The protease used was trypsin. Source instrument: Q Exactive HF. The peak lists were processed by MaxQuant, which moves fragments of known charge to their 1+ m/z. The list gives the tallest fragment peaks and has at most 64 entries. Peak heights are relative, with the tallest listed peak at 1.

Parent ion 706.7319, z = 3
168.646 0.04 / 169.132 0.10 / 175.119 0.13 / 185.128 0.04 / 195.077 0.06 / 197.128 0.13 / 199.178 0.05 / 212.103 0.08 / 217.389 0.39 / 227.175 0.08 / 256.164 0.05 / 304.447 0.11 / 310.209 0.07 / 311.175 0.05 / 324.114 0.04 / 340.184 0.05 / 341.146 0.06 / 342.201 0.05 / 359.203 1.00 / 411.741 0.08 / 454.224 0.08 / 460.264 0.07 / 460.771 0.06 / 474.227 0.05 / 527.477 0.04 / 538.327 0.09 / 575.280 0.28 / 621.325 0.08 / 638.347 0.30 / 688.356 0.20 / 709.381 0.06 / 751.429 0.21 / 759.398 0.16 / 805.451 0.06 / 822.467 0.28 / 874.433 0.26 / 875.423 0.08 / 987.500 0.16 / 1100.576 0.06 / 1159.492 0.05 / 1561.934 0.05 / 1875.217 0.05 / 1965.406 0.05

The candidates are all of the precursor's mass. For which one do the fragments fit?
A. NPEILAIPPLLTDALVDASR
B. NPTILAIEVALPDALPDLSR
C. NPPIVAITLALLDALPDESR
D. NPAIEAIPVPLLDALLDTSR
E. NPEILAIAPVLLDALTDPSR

Which one? E, NPEILAIAPVLLDALTDPSR. For the b and y ions, the match counts are 6 for A, 2 for B, 2 for C, 3 for D and 15 for E.

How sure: 0.99
Peak assignments: 169.13 [int(PV-28)], 175.12 [y1], 185.13 [int(LA)], 195.08 [b2-17], 197.13 [int(PV)], 199.18 [int(IL-28)], 212.10 [b2], 227.18 [int(IL)], 256.16 [int(AIA)], 310.21 [int(PVL)], 324.11 [b3-17], 340.18 [int(PEI)], 341.15 [b3], 342.20 [int(LLD)], 359.20 [y3], 454.22 [b4], 474.23 [y4], 575.28 [y5], 621.33 [b6-17], 638.35 [b6], 688.36 [y6], 751.43 [b7], 759.40 [y7], 805.45 [b8-17], 822.47 [b8], 874.43 [y8], 987.50 [y9], 1100.58 [y10]